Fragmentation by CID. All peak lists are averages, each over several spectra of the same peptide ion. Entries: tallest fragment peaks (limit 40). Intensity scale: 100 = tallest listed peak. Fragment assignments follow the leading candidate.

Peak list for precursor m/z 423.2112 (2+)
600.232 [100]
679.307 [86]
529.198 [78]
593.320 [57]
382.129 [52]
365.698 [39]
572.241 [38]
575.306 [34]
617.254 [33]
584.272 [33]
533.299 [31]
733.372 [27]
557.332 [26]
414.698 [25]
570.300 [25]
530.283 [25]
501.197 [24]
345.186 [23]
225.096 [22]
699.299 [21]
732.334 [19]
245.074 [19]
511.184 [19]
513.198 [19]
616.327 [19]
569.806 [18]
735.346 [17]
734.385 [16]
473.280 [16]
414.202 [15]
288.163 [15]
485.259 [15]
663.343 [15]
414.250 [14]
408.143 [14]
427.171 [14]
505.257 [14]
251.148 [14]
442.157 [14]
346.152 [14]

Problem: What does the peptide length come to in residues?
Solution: Residue count: 7.

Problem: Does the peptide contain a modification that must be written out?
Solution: No, none to report.

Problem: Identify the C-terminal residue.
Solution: Lysine, written K.

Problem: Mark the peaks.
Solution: y5 at 593.320 | b3 +DHE at 382.129 | b4 +F at 529.198 | b5 +A at 600.232 | b6 +V at 699.299 | y5-18 at 575.306 | y5-18(2+) at 288.163 | b4-18 at 511.184 | a2 at 225.096 | a4 at 501.197 | a5 at 572.241 | precursor-18(2+) at 414.202

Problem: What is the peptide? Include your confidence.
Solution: DHEFAVK
Estimated confidence: secure
Alternatives: none close

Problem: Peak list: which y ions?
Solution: y5.

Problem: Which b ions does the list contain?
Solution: b3, b4, b5 and b6.

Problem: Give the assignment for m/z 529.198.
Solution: That peak, m/z 529.198, is b4: the first 4 residues (DHEF), charge 1+.